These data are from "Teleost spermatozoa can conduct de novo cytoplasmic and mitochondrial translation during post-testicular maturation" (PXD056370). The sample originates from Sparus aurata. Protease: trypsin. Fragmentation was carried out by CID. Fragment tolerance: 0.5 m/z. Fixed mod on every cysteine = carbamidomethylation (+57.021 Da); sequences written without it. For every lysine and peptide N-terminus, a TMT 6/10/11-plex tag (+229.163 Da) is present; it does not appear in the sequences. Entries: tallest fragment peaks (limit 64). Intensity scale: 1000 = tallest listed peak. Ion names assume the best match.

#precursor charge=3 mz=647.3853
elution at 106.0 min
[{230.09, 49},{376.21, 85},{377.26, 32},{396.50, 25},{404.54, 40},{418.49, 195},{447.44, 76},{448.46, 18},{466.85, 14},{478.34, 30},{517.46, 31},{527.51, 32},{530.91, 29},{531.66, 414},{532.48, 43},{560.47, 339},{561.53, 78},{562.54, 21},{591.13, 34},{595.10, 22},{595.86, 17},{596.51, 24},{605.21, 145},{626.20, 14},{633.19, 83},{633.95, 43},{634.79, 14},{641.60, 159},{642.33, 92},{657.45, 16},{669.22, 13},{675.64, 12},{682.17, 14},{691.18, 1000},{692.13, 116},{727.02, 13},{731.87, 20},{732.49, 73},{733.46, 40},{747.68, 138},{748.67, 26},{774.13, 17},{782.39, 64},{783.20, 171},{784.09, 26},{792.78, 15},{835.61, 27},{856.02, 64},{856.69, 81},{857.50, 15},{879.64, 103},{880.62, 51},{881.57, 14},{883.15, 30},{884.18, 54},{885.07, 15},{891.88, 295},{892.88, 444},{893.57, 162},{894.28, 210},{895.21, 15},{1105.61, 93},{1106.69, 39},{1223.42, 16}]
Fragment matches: y1 at 376.21, b3²⁺ at 418.49, y2 at 447.44, y2 13C at 448.46, b2 at 478.34, b5²⁺ at 531.66, y3 at 560.47, y3 13C at 561.53, b6²⁺ at 605.21, b7²⁺ at 633.19, p-H2O³⁺ at 641.60, b8²⁺ at 691.18, y5 at 732.49, y5 13C at 733.46, b9²⁺ at 747.68, y10²⁺ at 782.39, b10²⁺ at 783.20, b3 at 835.61, y6 at 879.64, y6 13C at 880.62, y8 at 1105.61, y8 13C at 1106.69
Candidate sequences:
1. FTKPEFGDLAK 0.99
Modifications: only the fixed ones; Formula: C83[13C]12H149N16[15N]3O23; Calculated monoisotopic mass: 1939.1387 Da; Mass error: -2.4 ppm; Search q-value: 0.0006; Taxon: Sparus aurata; Measured neutral mass: 1939.134 Da